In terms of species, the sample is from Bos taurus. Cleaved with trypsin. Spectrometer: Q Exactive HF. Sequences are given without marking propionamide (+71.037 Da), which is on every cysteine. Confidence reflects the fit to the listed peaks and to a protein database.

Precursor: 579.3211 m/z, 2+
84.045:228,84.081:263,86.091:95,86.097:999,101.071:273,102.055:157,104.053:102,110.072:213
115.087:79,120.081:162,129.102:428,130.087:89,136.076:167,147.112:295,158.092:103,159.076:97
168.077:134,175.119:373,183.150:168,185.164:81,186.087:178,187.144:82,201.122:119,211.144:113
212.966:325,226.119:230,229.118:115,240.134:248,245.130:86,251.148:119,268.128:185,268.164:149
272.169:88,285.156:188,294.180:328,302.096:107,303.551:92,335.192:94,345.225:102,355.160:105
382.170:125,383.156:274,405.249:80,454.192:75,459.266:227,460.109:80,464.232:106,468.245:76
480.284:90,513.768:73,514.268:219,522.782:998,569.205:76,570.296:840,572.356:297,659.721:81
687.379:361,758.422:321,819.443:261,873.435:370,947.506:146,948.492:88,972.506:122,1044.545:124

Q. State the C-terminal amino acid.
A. Lysine [K].

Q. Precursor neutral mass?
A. 1156.628 Da = 2 × (m/z − 1.00728).

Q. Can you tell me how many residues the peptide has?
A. It has 10 residues.

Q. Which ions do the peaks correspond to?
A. 147.112 -> y(1) +K, 335.192 -> y(3) +TS, 464.232 -> y(4) +E, 819.443 -> y(7) +ELI, 947.506 -> y(8) +Q, 1044.545 -> y(9) +P, 522.782 -> y(9)(2+), 211.144 -> b(2) +IP, 468.245 -> b(4) +QE, 129.102 -> y(1)-H2O, 130.087 -> y(1)-NH3, 514.268 -> y(9)-NH3(2+), 183.150 -> a(2), 355.160 -> int. PQE, 84.045 -> immonium E-H2O, 84.081 -> immonium K-NH3, 86.097 -> immonium L/I, 101.071 -> immonium Q, 102.055 -> immonium E

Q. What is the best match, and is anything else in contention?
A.
#1 IPQELIETSK 0.90
Probably mixed in: QGVDADINGLR, charge 2, m/z 579.30; its peaks: 175.119 -> y(1), 186.087 -> b(2), 285.156 -> b(3), 345.225 -> y(3), 459.266 -> y(4), 687.379 -> y(6), 873.435 -> y(8), 972.506 -> y(9)